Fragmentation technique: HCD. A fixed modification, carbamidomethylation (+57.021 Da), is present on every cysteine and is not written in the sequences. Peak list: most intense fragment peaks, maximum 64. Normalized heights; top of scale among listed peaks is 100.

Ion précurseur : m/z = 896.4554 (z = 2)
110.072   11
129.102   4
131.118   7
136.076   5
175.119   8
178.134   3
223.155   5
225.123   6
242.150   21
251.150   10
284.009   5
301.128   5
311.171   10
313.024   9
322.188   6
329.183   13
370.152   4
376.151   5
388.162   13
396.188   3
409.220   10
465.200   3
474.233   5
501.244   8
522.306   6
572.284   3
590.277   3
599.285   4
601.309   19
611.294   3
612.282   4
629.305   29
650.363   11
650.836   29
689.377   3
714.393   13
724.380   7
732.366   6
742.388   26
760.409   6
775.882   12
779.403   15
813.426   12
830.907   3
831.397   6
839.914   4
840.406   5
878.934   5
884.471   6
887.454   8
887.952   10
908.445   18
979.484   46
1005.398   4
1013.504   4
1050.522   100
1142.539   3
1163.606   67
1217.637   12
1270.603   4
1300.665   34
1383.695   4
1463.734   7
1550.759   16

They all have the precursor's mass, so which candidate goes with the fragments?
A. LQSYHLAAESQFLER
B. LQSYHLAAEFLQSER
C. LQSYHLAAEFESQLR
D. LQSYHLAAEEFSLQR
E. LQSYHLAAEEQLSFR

Select E (LQSYHLAAEEQLSFR). Looking at matched b and y ions, we get 20 for A, 20 for B, 20 for C, 22 for D and 27 for E.

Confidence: very strong, 99%
Peak assignments: 110.07 (imm(H)) | 136.08 (imm(Y)) | 175.12 (y1+) | 223.16 (int. HL-CO) | 225.12 (b2-NH3+) | 242.15 (b2+) | 251.15 (int. HL) | 301.13 (int. YH) | 311.17 (b3-H2O+) | 322.19 (y2+) | 329.18 (b3+) | 370.15 (int. SYH-H2O) | 388.16 (int. SYH) | 409.22 (y3+) | 474.23 (b4-H2O+) | 501.24 (int. SYHL) | 522.31 (y4+) | 601.31 (a5+) | 611.29 (b5-H2O+) | 612.28 (b5-NH3+) | 629.31 (b5+) | 650.36 (y5+) | 650.84 (y11++) | 714.39 (a6+) | 724.38 (b6-H2O+) | 732.37 (y12++) | 742.39 (b6+) | 775.88 (y13++) | 779.40 (y6+) | 813.43 (b7+) | 830.91 (y14-H2O++) | 831.40 (y14-NH3++) | 839.91 (y14++) | 884.47 (b8+) | 887.45 (precursor-H2O++) | 887.95 (precursor-H2O++ 13C) | 908.45 (y7+) | 979.48 (y8+) | 1013.50 (b9+) | 1050.52 (y9+) | 1142.54 (b10+) | 1163.61 (y10+) | 1270.60 (b11+) | 1300.67 (y11+) | 1383.70 (b12+) | 1463.73 (y12+) | 1550.76 (y13+)